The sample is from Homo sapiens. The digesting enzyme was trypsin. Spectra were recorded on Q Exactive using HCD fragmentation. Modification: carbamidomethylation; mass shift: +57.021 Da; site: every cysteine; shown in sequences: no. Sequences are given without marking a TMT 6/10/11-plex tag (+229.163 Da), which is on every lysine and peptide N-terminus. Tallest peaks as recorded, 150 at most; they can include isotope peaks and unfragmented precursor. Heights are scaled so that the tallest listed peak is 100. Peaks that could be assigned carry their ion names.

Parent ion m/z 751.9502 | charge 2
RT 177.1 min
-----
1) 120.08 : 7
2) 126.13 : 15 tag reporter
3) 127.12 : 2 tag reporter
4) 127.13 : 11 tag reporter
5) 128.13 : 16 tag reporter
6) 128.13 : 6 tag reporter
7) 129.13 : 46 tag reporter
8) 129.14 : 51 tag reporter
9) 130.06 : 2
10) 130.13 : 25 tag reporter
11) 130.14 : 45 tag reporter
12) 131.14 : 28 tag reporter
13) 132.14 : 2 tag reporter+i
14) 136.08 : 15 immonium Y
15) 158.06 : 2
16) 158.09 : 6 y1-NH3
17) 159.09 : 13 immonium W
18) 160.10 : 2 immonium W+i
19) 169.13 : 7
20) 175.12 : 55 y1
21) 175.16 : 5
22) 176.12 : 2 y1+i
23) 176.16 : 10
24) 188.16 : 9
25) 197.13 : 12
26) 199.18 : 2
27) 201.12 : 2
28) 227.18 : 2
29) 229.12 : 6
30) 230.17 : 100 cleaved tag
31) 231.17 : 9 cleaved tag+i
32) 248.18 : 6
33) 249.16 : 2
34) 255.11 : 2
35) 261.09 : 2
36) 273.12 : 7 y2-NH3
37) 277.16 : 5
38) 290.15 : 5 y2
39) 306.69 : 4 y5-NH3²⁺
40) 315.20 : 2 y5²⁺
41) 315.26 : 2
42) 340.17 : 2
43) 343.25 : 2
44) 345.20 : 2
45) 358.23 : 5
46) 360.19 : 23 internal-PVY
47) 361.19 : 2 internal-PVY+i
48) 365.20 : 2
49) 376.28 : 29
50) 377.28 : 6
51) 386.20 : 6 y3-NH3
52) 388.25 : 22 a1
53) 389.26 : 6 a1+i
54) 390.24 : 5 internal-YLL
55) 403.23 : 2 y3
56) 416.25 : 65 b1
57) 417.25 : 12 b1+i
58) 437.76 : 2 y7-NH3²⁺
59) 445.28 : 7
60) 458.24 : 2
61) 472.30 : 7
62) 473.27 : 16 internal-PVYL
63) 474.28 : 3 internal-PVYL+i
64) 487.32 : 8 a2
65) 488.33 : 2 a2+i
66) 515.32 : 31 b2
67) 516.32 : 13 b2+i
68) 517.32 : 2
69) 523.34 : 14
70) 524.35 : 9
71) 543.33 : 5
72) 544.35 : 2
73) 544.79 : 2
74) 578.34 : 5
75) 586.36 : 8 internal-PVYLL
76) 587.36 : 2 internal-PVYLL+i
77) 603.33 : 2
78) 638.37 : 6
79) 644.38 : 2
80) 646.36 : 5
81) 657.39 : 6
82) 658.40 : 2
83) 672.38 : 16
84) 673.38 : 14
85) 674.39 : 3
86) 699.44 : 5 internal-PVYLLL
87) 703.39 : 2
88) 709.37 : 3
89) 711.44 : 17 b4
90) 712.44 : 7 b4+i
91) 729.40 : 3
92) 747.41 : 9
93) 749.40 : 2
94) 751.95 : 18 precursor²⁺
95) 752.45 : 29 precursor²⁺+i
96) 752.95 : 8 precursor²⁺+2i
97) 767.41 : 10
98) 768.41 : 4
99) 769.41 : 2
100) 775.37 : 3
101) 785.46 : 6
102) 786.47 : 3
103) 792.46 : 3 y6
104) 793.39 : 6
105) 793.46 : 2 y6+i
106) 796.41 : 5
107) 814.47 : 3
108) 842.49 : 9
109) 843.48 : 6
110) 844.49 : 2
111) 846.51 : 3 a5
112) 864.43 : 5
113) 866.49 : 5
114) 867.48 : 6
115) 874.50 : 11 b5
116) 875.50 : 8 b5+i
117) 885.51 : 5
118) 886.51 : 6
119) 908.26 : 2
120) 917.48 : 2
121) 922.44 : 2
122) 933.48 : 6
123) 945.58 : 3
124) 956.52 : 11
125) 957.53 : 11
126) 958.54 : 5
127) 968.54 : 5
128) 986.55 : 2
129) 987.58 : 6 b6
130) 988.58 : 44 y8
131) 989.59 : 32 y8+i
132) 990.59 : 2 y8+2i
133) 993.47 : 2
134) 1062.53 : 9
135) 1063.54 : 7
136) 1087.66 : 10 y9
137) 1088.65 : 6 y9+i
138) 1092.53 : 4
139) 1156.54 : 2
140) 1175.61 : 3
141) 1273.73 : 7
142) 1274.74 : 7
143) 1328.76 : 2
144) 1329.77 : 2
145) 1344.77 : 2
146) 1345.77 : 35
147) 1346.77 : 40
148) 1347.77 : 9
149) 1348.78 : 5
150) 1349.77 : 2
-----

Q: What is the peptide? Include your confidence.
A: WVPVYLLLDR
Confidence in the match: 99%
Could also be: none